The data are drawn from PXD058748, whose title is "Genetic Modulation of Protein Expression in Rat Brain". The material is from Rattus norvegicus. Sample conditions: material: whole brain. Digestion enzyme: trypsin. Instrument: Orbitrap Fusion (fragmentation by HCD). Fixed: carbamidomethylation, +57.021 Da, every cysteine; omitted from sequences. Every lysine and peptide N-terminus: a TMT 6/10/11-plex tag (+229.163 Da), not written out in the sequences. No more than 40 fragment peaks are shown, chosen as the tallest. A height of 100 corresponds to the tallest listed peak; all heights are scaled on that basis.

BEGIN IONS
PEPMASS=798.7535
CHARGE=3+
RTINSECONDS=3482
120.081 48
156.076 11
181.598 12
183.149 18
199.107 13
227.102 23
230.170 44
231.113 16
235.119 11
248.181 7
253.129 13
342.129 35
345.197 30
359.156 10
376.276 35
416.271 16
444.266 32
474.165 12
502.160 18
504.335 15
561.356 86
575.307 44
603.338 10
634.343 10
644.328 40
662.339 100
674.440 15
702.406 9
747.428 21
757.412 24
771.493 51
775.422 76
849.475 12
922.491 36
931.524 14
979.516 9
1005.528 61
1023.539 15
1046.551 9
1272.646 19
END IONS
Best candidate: DVMSLFTVPEDCPIGQK
Confidence: 0.99
Mods: only the fixed ones | Chemical formula: C100[13C]8H174N22[15N]2O32S2 | Calculated mass: 2393.2377 Da | Error: +0.4 ppm | Bonds covered: 15 of 16 | Source protein: AMP deaminase (Ampd3, A6I819) | Organism: Rattus norvegicus | Neutral mass: 2393.239 Da
Fragment assignments:
376.276,y1
504.335,y2
561.356,y3
674.440,y4
771.493,y5
931.524,y6
1046.551,y7
1272.646,y9
345.197,b1
444.266,b2
575.307,b3
662.339,b4
775.422,b5
922.491,b6
1023.539,b7
644.328,b4-H2O
757.412,b5-H2O
1005.528,b7-H2O
416.271,a2
634.343,a4
747.428,a5
199.107,int PE-CO
227.102,int PE
342.129,int PED
502.160,int PEDC
120.081,immonium F
230.170,tag ion